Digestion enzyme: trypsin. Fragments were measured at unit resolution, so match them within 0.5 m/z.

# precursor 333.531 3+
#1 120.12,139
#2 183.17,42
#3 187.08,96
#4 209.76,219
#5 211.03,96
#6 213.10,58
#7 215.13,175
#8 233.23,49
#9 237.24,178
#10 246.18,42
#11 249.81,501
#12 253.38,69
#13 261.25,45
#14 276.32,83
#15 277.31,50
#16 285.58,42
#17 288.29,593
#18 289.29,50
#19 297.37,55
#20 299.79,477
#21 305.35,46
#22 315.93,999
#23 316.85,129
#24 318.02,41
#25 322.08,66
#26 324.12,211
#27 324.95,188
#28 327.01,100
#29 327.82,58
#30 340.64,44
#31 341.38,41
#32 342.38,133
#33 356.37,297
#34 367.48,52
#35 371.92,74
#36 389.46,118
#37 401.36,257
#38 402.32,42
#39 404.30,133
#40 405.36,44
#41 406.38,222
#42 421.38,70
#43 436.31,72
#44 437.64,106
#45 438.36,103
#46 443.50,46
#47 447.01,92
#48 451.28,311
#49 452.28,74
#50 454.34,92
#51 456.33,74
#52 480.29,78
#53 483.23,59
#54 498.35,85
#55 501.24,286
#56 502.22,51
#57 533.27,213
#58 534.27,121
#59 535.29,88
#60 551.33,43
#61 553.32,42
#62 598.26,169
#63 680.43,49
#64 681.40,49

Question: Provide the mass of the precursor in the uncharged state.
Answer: (m/z − 1.00728) × 3 = 997.571 Da.

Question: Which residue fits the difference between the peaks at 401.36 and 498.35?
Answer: Difference 96.99, in line with proline (P) (residue mass 97.05).

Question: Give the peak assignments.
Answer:
m/z 237.24: b2
m/z 249.81: y4^2
m/z 288.29: y2
m/z 299.79: b5^2
m/z 356.37: b6^2
m/z 401.36: y3
m/z 402.32: y3 13C
m/z 498.35: y4
m/z 501.24: b4
m/z 502.22: b4 13C
m/z 598.26: b5

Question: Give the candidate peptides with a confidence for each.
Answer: VHTYPLIR
Chance of being right: 0.95
Runners-up: n/a

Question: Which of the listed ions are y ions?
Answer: y2, y3 and y4.

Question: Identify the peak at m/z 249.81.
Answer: Peak at m/z 249.81, assigned y4^2: the last 4 residues (PLIR), charge 2+.